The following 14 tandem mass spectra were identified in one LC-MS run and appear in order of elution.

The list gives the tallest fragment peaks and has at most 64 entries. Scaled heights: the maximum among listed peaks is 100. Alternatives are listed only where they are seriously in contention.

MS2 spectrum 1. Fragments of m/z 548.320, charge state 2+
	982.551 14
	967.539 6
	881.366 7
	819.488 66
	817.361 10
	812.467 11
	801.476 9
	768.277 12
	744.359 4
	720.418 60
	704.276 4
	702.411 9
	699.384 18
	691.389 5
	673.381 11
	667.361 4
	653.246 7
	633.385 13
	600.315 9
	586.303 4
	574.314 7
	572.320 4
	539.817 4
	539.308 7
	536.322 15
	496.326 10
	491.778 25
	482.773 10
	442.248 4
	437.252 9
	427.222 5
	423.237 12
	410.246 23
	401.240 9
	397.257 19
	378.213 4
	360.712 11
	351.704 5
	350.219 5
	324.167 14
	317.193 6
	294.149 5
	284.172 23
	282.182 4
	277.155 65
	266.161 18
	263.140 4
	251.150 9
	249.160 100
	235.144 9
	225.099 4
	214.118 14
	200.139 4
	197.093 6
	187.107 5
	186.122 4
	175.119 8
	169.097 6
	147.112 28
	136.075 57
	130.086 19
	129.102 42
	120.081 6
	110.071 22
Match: LYVSHVIHK
P(correct): 99%
Monoisotopic mass: 1094.6237 Da
Peak identities: 147.112 -> y1; 284.172 -> y2; 397.257 -> y3; 496.326 -> y4; 633.385 -> y5; 317.193 -> y5 2+; 720.418 -> y6; 360.712 -> y6 2+; 819.488 -> y7; 410.246 -> y7 2+; 982.551 -> y8; 491.778 -> y8 2+; 277.155 -> b2; 600.315 -> b5; 699.384 -> b6; 812.467 -> b7; 129.102 -> y1-H2O; 130.086 -> y1-NH3; 266.161 -> y2-H2O; 702.411 -> y6-H2O; 351.704 -> y6-H2O 2+; 801.476 -> y7-H2O; 401.240 -> y7-H2O 2+; 482.773 -> y8-H2O 2+; 249.160 -> a2; 572.320 -> a5; 169.097 -> internal VS-H2O; 187.107 -> internal VS; 225.099 -> internal SH; 235.144 -> internal YV-CO; 251.150 -> internal IH; 263.140 -> internal YV; 324.167 -> internal VSH; 350.219 -> internal HVI; 423.237 -> internal VSHV; 437.252 -> internal SHVI; 110.071 -> immonium H; 136.075 -> immonium Y

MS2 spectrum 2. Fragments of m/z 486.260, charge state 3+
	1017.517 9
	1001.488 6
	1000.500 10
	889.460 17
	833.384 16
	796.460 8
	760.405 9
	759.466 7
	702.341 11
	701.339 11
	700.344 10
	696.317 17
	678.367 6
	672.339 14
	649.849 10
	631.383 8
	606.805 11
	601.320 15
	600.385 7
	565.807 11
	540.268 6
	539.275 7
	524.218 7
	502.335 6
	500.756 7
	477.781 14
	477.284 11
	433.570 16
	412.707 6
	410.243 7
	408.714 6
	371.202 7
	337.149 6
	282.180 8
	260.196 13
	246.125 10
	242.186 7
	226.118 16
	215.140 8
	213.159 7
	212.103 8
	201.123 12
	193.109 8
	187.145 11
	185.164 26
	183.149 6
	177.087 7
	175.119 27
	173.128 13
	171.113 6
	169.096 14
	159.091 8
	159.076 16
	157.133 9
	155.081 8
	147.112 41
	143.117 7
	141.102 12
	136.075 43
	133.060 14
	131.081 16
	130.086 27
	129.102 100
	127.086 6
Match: TGPALQEEENKIK
P(correct): 99%
Monoisotopic mass: 1455.7569 Da
Peak identities: 147.112 -> y1; 260.196 -> y2; 502.335 -> y4; 631.383 -> y5; 889.460 -> y7; 1017.517 -> y8; 565.807 -> y9 2+; 601.320 -> y10 2+; 649.849 -> y11 2+; 433.570 -> y11 3+; 678.367 -> y12 2+; 159.076 -> b2; 129.102 -> y1-H2O; 130.086 -> y1-NH3; 242.186 -> y2-H2O; 1000.500 -> y8-NH3; 500.756 -> y8-NH3 2+; 131.081 -> a2; 226.118 -> internal GPA; 282.180 -> internal PAL

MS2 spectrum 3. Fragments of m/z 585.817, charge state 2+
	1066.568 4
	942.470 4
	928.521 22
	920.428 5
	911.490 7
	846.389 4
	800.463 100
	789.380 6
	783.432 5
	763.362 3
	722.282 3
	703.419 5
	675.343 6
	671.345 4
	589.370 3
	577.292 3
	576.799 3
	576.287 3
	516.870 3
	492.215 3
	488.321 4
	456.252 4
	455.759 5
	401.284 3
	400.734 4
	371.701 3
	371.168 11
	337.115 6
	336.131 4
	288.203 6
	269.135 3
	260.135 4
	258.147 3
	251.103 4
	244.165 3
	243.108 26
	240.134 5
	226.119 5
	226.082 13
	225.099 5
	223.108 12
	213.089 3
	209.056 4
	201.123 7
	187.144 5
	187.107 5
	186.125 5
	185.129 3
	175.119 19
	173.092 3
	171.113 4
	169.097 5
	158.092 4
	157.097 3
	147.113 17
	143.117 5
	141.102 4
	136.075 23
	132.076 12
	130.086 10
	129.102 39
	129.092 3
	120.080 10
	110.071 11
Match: NQQPNTSLLR
P(correct): 99%
Monoisotopic mass: 1169.6153 Da
Peak identities: 175.119 -> y1; 288.203 -> y2; 401.284 -> y3; 488.321 -> y4; 589.370 -> y5; 800.463 -> y7; 400.734 -> y7 2+; 928.521 -> y8; 243.108 -> b2; 371.168 -> b3; 158.092 -> y1-NH3; 783.432 -> y7-NH3; 911.490 -> y8-NH3; 455.759 -> y8-H2O 2+; 456.252 -> y8-NH3 2+; 225.099 -> b2-H2O; 226.082 -> b2-NH3; 201.123 -> internal SL; 226.119 -> internal QP

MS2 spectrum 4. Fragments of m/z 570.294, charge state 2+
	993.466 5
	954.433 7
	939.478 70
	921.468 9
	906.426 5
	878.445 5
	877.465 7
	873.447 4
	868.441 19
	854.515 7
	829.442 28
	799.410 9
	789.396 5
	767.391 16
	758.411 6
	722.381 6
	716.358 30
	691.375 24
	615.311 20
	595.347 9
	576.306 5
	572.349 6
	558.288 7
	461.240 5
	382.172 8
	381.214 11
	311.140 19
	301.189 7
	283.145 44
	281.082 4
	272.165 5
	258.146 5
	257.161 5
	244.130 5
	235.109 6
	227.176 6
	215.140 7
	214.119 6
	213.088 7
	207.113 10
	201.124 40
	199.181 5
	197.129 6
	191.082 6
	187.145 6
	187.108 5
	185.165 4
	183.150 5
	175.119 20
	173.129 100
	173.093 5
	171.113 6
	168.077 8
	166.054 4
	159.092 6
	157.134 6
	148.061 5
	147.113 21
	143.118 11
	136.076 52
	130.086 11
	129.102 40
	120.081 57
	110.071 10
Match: FYLTGPDAQK
P(correct): 99%
Monoisotopic mass: 1138.5659 Da
Peak identities: 147.113 -> y1; 461.240 -> y4; 558.288 -> y5; 615.311 -> y6; 716.358 -> y7; 829.442 -> y8; 311.140 -> b2; 993.466 -> b9; 129.102 -> y1-H2O; 130.086 -> y1-NH3; 257.161 -> y2-H2O; 258.146 -> y2-NH3; 283.145 -> a2; 120.081 -> immonium F; 136.076 -> immonium Y

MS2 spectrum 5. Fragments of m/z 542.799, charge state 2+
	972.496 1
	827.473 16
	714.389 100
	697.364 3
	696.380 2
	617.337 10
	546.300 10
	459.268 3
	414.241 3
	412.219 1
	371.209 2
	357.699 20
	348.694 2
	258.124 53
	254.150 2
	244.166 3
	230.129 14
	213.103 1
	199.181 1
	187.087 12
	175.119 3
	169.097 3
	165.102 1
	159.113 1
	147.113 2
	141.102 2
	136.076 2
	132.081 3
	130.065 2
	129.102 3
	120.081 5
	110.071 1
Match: AWLPASGVQR
P(correct): 99%
Monoisotopic mass: 1083.5825 Da
Peak identities: 175.119 -> y1; 459.268 -> y4; 546.300 -> y5; 617.337 -> y6; 714.389 -> y7; 357.699 -> y7 2+; 827.473 -> y8; 414.241 -> y8 2+; 258.124 -> b2; 371.209 -> b3; 696.380 -> y7-H2O; 697.364 -> y7-NH3; 348.694 -> y7-H2O 2+; 230.129 -> a2; 141.102 -> internal PA-CO; 169.097 -> internal PA; 412.219 -> internal PASGV

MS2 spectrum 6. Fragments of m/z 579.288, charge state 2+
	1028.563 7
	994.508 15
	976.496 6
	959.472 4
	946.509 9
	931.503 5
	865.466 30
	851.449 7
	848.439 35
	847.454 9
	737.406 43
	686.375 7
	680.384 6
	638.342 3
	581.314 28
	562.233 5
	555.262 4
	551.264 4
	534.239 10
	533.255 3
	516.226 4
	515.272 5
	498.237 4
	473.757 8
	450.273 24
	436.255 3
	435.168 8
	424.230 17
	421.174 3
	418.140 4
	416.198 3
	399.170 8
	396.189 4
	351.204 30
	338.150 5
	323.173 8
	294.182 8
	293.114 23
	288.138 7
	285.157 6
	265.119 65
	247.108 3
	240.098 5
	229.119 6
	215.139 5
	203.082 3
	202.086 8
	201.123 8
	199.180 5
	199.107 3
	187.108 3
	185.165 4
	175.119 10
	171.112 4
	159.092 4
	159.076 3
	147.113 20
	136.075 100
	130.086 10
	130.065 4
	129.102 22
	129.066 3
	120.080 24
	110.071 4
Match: YEQGVMVGFK
P(correct): 99%
Monoisotopic mass: 1156.5587 Da
Peak identities: 147.113 -> y1; 294.182 -> y2; 351.204 -> y3; 450.273 -> y4; 581.314 -> y5; 680.384 -> y6; 737.406 -> y7; 865.466 -> y8; 994.508 -> y9; 293.114 -> b2; 421.174 -> b3; 129.102 -> y1-H2O; 130.086 -> y1-NH3; 848.439 -> y8-NH3; 976.496 -> y9-H2O; 265.119 -> a2; 285.157 -> internal QGV; 288.138 -> internal GVM; 416.198 -> internal QGVM; 120.080 -> immonium F; 136.075 -> immonium Y

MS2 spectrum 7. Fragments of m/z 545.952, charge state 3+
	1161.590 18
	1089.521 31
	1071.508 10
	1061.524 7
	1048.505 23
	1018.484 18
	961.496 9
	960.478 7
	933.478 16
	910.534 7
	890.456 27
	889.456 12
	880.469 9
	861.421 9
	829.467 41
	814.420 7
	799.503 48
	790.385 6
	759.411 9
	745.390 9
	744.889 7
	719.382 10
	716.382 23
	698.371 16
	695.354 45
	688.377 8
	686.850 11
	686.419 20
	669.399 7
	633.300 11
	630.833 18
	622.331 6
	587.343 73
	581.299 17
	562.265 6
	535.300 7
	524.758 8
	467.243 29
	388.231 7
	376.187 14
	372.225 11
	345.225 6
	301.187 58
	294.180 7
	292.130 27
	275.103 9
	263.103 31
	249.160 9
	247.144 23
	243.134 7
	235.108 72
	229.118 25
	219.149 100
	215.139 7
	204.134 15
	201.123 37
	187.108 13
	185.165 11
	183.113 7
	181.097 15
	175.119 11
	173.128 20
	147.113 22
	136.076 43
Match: FVEVIDFREEAPGK
P(correct): 99%
Monoisotopic mass: 1634.8304 Da
Peak identities: 147.113 -> y1; 204.134 -> y2; 301.187 -> y3; 372.225 -> y4; 933.478 -> y8; 467.243 -> y8 2+; 1048.505 -> y9; 524.758 -> y9 2+; 1161.590 -> y10; 581.299 -> y10 2+; 630.833 -> y11 2+; 695.354 -> y12 2+; 744.889 -> y13 2+; 247.144 -> b2; 376.187 -> b3; 187.108 -> y2-NH3; 219.149 -> a2; 562.265 -> internal FREE; 745.390 -> y13 2+ M+1

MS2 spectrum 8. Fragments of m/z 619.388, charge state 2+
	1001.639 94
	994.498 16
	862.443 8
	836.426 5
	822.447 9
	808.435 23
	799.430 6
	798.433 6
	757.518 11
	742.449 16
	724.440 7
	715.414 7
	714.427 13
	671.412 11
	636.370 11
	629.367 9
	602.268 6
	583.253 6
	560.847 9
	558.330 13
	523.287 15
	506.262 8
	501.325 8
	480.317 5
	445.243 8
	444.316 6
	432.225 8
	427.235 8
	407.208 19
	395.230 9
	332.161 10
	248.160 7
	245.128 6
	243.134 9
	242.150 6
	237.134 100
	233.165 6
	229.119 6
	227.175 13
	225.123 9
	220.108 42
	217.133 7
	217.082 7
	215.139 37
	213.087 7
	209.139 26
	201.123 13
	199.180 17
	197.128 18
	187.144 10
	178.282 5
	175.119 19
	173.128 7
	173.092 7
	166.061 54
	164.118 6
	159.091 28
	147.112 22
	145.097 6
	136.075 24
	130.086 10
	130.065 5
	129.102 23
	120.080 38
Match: VHPFSILLALK
P(correct): 90%
Monoisotopic mass: 1236.7594 Da
Peak identities: 147.112 -> y1; 444.316 -> y4; 757.518 -> y7; 1001.639 -> y9; 501.325 -> y9 2+; 237.134 -> b2; 129.102 -> y1-H2O; 130.086 -> y1-NH3; 560.847 -> y10-H2O 2+; 209.139 -> a2; 332.161 -> internal PFS; 445.243 -> internal PFSI; 558.330 -> internal PFSIL; 671.412 -> internal PFSILL; 120.080 -> immonium F

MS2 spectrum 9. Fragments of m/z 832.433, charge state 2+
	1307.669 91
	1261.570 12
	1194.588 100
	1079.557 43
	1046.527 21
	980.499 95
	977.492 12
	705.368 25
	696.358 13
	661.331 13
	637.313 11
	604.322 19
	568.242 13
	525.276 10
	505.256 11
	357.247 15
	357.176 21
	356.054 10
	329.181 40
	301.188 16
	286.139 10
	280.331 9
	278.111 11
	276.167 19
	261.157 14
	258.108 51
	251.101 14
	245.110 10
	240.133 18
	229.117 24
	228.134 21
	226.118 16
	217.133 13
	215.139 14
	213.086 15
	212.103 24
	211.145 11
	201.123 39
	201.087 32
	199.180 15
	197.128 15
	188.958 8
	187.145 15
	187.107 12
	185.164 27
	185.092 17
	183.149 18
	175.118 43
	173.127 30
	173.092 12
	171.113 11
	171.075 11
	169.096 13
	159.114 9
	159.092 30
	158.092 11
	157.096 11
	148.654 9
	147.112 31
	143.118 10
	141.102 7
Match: AEGVIDVFQTVQAMR
P(correct): 99%
Monoisotopic mass: 1662.8399 Da
Peak identities: 175.118 -> y1; 505.256 -> y4; 604.322 -> y5; 705.368 -> y6; 980.499 -> y8; 1079.557 -> y9; 1194.588 -> y10; 1307.669 -> y11; 201.087 -> b2; 258.108 -> b3; 357.176 -> b4; 158.092 -> y1-NH3; 173.092 -> a2; 329.181 -> a4; 157.096 -> internal GV; 173.127 -> internal TV-CO; 201.123 -> internal TV; 228.134 -> internal VQ; 229.117 -> internal ID; 286.139 -> internal EGV

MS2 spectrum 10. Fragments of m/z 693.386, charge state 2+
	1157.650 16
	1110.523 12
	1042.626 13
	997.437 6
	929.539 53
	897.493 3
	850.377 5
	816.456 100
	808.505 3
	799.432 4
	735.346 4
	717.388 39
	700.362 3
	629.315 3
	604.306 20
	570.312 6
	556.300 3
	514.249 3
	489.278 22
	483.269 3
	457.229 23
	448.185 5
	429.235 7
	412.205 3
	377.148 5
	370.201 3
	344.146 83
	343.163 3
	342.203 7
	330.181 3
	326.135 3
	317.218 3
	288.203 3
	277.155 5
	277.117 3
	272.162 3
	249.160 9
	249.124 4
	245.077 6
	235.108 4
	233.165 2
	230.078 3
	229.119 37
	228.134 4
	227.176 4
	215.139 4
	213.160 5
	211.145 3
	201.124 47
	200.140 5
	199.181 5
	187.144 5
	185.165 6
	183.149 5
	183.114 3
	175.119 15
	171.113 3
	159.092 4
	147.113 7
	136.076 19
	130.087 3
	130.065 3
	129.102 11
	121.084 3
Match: DLDLIVLDNSLR
P(correct): 99%
Monoisotopic mass: 1384.7562 Da
Peak identities: 175.119 -> y1; 288.203 -> y2; 489.278 -> y4; 604.306 -> y5; 717.388 -> y6; 816.456 -> y7; 929.539 -> y8; 1042.626 -> y9; 1157.650 -> y10; 229.119 -> b2; 344.146 -> b3; 457.229 -> b4; 570.312 -> b5; 897.493 -> b8; 700.362 -> y6-NH3; 799.432 -> y7-NH3; 326.135 -> b3-H2O; 201.124 -> a2; 429.235 -> a4; 185.165 -> internal IV-CO; 199.181 -> internal LI-CO; 213.160 -> internal IV; 227.176 -> internal LI; 230.078 -> internal DN; 342.203 -> internal LDL; 343.163 -> internal LDN

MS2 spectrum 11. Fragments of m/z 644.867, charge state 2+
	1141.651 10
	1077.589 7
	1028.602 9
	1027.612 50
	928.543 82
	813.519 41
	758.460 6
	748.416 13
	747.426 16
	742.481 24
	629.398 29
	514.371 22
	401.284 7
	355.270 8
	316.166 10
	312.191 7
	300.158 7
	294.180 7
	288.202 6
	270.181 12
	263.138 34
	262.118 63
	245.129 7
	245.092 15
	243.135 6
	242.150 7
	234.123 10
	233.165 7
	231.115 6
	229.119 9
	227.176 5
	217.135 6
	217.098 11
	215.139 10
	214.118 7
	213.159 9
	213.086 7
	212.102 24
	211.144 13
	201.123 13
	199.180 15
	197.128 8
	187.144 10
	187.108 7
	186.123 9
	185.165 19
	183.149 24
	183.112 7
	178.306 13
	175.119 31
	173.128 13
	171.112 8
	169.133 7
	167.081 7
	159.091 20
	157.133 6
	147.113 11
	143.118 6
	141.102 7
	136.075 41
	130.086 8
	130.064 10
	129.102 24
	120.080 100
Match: FNVDAIDILIR
P(correct): 99%
Monoisotopic mass: 1287.7187 Da
Peak identities: 175.119 -> y1; 288.202 -> y2; 401.284 -> y3; 514.371 -> y4; 629.398 -> y5; 742.481 -> y6; 813.519 -> y7; 928.543 -> y8; 1027.612 -> y9; 1141.651 -> y10; 262.118 -> b2; 245.092 -> b2-NH3; 234.123 -> a2; 186.123 -> internal NV-CO; 199.180 -> internal IL-CO; 201.123 -> internal ID-CO; 214.118 -> internal NV; 227.176 -> internal IL; 229.119 -> internal ID; 120.080 -> immonium F

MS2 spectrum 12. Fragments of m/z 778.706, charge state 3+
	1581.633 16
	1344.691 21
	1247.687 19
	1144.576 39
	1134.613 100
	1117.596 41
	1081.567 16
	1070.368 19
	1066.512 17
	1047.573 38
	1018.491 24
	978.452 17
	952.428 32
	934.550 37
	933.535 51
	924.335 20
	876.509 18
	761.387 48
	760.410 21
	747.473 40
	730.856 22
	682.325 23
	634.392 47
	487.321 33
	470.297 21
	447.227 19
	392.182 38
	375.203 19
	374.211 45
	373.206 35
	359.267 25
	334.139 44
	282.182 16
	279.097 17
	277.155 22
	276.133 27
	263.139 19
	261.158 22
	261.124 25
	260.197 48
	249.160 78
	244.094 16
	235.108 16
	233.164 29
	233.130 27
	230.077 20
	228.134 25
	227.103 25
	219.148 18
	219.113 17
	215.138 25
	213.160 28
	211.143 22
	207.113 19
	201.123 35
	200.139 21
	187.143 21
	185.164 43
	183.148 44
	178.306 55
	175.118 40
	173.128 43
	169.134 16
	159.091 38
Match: IYDM(+15.99)DNDGFISNGELFQVLK
P(correct): 99%
Monoisotopic mass: 2333.0886 Da
Peak identities: 260.197 -> y2; 359.267 -> y3; 487.321 -> y4; 634.392 -> y5; 747.473 -> y6; 876.509 -> y7; 933.535 -> y8; 1047.573 -> y9; 1134.613 -> y10; 1247.687 -> y11; 277.155 -> b2; 392.182 -> b3; 470.297 -> y4-NH3; 1117.596 -> y10-NH3; 1070.368 -> b9-NH3; 249.160 -> a2; 375.203 -> internal FQV

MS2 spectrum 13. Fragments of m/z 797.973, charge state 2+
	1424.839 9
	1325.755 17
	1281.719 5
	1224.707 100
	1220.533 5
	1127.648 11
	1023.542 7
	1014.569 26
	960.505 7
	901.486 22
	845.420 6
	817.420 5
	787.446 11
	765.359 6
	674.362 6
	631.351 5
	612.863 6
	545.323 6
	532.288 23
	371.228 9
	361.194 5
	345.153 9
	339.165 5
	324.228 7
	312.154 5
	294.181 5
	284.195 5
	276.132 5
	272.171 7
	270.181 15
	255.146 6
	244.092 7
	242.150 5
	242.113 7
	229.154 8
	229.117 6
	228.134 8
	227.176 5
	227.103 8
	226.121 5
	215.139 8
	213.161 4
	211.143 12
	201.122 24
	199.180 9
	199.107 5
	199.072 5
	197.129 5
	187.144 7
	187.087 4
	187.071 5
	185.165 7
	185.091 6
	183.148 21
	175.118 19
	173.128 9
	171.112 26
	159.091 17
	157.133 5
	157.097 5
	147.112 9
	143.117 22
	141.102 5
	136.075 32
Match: AVVTPIINLEALWR
P(correct): 99%
Monoisotopic mass: 1593.9243 Da
Peak identities: 175.118 -> y1; 361.194 -> y2; 545.323 -> y4; 674.362 -> y5; 787.446 -> y6; 901.486 -> y7; 1014.569 -> y8; 1127.648 -> y9; 1224.707 -> y10; 612.863 -> y10 2+; 1325.755 -> y11; 1424.839 -> y12; 171.112 -> b2; 270.181 -> b3; 371.228 -> b4; 143.117 -> a2; 173.128 -> internal VT-CO; 183.148 -> internal PI-CO; 199.107 -> internal TP; 199.180 -> internal II-CO; 201.122 -> internal VT; 211.143 -> internal PI; 227.176 -> internal II; 228.134 -> internal IN; 324.228 -> internal PII; 159.091 -> immonium W

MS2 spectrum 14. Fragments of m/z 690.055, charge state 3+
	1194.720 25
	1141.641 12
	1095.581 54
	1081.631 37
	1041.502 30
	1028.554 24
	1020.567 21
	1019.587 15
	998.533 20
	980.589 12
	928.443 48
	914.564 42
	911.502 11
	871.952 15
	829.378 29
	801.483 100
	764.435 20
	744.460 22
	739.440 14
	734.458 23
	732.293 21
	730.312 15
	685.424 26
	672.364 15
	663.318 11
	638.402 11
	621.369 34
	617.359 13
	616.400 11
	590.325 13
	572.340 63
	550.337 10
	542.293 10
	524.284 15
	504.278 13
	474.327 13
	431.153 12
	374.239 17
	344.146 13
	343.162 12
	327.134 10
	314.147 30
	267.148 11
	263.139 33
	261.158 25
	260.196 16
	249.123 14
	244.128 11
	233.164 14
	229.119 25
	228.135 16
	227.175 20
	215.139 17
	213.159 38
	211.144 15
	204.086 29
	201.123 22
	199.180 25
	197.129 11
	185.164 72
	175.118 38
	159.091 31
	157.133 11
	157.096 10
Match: NAQMAESPVLLLGGAAATLLK
P(correct): 90%
Monoisotopic mass: 2067.1398 Da
Peak identities: 260.196 -> y2; 474.327 -> y4; 616.400 -> y6; 744.460 -> y8; 801.483 -> y9; 914.564 -> y10; 314.147 -> b3; 732.293 -> b7; 1041.502 -> b10

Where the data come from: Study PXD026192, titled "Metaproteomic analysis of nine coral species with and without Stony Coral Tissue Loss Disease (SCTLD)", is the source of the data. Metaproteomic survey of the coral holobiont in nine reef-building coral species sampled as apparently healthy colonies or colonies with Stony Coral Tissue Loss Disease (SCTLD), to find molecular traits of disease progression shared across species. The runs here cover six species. The sample: organism: Meandrina meandrites; material: coral nubbin (tissue with skeleton). Proteolysis: trypsin. What were the spectra measured on? Orbitrap Fusion Lumos.